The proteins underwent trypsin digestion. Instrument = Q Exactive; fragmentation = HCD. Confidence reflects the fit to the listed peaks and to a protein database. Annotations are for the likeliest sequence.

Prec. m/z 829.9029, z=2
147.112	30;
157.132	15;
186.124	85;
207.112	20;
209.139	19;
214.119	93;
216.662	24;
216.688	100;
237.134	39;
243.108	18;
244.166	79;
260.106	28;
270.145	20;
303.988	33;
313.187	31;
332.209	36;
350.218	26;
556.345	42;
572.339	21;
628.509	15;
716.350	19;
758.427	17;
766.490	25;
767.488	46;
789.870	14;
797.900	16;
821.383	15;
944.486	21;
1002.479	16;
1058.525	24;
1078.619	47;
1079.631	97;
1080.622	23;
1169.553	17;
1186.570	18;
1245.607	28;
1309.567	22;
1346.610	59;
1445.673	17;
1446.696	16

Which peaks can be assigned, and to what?
147.11 = y1; 244.17 = y2; 572.34 = y5; 758.43 = y6; 944.49 = y8; 1058.53 = y9; 1186.57 = y10; 1346.61 = y11; 1445.67 = y12; 214.12 = b2; 313.19 = b3; 1169.55 = y10-NH3; 186.12 = a2; 821.38 = prec-NH3^2

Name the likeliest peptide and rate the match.
NVVC(+57.02)QNGEWSQLPK, secure, 99%